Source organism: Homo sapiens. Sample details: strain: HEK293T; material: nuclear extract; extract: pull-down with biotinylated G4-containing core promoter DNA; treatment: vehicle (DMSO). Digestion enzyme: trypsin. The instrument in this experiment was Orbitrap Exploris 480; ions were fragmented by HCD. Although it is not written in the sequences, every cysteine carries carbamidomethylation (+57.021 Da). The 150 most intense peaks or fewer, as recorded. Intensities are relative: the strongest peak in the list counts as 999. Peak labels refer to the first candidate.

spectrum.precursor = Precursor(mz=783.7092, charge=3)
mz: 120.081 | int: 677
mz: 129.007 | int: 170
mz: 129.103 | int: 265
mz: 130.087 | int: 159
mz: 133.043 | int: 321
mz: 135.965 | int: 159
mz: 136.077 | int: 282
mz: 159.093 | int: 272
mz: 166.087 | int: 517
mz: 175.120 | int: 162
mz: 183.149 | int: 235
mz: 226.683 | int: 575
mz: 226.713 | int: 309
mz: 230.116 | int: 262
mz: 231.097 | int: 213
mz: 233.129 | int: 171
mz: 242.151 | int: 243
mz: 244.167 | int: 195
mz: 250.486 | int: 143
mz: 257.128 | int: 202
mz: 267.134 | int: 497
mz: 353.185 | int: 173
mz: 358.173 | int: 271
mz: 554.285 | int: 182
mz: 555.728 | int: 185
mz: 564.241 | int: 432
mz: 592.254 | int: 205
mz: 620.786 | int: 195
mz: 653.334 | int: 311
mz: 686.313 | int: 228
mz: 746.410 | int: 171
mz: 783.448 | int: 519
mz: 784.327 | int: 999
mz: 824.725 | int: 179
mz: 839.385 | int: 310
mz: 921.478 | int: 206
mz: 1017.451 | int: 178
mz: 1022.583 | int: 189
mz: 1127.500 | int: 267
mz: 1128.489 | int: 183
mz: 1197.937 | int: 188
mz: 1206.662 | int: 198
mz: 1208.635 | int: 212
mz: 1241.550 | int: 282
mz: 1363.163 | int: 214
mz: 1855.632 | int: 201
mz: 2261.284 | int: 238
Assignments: 120.081 F immonium, 133.043 C(cam) immonium, 166.087 y1+, 267.134 y2+, 358.173 int. TQQ, 555.728 b10-NH3++, 564.241 b10++, 620.786 b11++, 686.313 b12++, 839.385 b8+
Top hit: VMNHVNSGCQLMLTQQLQTF
Probability correct: 90%
Chemical formula: C99H161N29O31S3; Calculated monoisotopic mass: 2348.1075 Da; Precursor mass error: -0.8 ppm; Matched intensity: 28%; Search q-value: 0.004; Protein: Transcription factor Jun (JUN, P05412); Location: 312-331; Species: Homo sapiens; Precursor neutral mass: 2348.106 Da; Residues the ladder does not order: V1-G8, C9-Q10, L13-Q18